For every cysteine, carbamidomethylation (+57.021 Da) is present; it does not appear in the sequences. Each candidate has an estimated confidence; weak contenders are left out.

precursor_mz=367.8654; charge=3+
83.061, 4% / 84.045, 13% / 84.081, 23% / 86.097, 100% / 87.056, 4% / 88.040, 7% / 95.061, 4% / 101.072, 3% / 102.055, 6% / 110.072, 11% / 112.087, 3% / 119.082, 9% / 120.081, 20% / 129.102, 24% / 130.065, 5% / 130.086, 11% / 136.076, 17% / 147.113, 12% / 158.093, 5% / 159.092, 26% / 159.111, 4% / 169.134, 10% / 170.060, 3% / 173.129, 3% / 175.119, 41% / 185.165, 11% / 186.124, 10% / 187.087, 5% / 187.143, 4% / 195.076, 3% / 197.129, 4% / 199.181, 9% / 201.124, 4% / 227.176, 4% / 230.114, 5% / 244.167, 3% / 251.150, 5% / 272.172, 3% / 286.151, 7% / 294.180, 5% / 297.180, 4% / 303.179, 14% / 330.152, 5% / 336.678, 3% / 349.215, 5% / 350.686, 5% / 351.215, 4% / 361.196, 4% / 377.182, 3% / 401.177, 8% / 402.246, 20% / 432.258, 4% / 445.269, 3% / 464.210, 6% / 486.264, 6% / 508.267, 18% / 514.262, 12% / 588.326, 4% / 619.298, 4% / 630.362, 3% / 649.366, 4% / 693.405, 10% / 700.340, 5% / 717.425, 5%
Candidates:
1) DRELWVQR [99%]
Chemical formula: C48H76N16O14
Precursor error: +1.5 ppm
Explained intensity: 46%
Bonds covered: 5 of 7
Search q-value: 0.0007
Annotated peaks:
  86.097 imm L/I
  175.119 y(1)+
  159.092 imm W
  402.246 y(3)+
  303.179 y(2)+
  84.045 imm E-H2O
  514.262 b(4)+
  401.177 b(3)+
  88.040 a(1)+
  286.151 y(2)-NH3+
  102.055 imm E
  486.264 a(4)+
  700.340 b(5)+
  158.093 y(1)-NH3+
  588.326 y(4)+
  101.072 imm Q
  112.087 imm R-NH3

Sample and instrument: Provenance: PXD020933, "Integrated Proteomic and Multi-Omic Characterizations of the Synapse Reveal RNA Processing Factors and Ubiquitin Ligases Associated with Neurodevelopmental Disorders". The study covers Homo sapiens and Mus musculus. Sample conditions: strain: hiPSC-derived induced neurons; material: induced neurons; time: 3 weeks; extract: postsynaptic density fraction. Proteolytic enzyme: trypsin. The spectra come from Q Exactive, and fragmentation was by HCD.